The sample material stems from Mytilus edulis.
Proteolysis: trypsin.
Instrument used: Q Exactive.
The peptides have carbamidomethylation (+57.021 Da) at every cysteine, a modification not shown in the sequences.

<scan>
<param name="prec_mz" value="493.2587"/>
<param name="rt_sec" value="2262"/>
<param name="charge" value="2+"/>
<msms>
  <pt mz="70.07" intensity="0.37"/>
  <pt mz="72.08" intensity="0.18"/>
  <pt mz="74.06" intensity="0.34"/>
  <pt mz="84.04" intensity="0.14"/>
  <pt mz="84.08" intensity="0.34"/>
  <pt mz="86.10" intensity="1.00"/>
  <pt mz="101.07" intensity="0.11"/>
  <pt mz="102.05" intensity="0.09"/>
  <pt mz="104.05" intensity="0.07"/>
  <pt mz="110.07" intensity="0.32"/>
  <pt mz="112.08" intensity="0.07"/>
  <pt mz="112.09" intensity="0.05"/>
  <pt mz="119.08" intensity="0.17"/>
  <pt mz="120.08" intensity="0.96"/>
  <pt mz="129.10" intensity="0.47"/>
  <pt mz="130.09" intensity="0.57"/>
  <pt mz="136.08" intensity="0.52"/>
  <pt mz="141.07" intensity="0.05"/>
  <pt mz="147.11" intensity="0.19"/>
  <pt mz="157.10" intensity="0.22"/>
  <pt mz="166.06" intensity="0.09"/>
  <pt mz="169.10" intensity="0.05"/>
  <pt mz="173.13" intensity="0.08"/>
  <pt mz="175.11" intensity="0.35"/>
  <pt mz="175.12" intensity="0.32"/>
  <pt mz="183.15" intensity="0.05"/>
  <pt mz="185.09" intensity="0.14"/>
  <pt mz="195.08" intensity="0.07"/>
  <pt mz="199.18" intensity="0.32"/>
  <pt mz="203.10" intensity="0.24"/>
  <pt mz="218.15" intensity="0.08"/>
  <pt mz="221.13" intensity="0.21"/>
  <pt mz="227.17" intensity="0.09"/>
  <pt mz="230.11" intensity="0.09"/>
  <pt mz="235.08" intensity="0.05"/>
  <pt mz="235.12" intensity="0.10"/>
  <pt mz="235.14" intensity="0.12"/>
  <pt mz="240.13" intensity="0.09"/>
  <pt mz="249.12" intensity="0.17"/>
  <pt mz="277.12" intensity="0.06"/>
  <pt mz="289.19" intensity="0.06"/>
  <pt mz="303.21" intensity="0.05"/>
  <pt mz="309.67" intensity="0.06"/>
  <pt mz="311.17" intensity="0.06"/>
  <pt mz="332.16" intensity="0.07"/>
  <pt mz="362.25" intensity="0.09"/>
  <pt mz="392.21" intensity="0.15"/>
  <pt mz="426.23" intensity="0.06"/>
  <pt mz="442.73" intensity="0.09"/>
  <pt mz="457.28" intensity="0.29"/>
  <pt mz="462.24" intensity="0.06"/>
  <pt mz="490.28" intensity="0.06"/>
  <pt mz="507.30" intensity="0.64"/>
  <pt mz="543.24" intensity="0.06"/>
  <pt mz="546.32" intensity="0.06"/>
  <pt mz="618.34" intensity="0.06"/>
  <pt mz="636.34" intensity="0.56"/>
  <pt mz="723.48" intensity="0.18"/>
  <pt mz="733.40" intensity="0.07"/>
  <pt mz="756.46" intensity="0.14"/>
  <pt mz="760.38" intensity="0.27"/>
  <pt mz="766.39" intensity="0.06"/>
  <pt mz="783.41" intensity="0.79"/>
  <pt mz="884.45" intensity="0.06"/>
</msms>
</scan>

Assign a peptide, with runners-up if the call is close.
TTFEGFKR
Probability: 0.99

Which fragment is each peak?
175.12  y1 +R
303.21  y2 +K
507.30  y4 +GF
636.34  y5 +E
783.41  y6 +F
392.21  y6(2+)
884.45  y7 +T
442.73  y7(2+)
203.10  b2 +TT
490.28  y4-NH3
618.34  y5-H2O
309.67  y5-H2O(2+)
766.39  y6-NH3
185.09  b2-H2O
332.16  b3-H2O
74.06  a1
175.11  a2
84.04  immonium E-H2O
84.08  immonium K-NH3
102.05  immonium E
112.09  immonium R-NH3
120.08  immonium F

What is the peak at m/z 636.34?
m/z 636.34, ion y5, the last 5 residues (EGFKR), charge 1+.

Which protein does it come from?
Long-chain-fatty-acid--CoA ligase (MEDL_50360, A0A8S3U202), residues 75 to 82.

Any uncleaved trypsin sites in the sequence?
Total missed: 1 (after K7).

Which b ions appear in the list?
b2.